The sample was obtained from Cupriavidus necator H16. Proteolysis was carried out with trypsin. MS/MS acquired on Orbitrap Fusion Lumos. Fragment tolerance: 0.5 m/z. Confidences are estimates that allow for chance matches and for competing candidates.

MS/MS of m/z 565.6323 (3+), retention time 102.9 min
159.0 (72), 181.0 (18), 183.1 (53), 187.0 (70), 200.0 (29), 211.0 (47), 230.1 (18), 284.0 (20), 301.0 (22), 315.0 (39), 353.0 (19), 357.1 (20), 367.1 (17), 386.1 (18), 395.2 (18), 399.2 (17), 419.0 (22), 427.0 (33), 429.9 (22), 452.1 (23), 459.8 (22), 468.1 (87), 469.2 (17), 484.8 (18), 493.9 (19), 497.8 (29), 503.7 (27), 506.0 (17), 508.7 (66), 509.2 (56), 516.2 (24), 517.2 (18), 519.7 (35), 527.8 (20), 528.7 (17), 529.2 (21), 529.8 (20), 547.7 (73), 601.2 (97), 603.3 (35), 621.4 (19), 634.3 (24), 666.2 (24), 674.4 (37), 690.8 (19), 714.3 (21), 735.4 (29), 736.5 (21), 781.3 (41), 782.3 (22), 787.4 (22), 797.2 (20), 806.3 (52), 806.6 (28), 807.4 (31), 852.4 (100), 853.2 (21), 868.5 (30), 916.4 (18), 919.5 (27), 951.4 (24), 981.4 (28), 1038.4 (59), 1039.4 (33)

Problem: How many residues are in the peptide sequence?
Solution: Residue count: 17.

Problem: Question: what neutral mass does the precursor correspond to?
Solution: Mass (neutral) 1693.875 Da, computed as (m/z − 1.00728) × 3.

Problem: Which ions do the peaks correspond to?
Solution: 468.1 y4 | 284.0 y5(2+) +V | 666.2 y6 +V | 781.3 y7 +D | 852.4 y8 +A | 427.0 y8(2+) | 951.4 y9 +V | 1038.4 y10 +S | 519.7 y10(2+) | 690.8 y14(2+) | 187.0 b2 +DA | 315.0 b3 +Q | 386.1 b4 +A | 159.0 a2 | 469.2 y4 iso1 | 782.3 y7 iso1 | 853.2 y8 iso1 | 1039.4 y10 iso1

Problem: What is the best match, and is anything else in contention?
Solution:
* DAQATAVSVADVVGHVR | near certain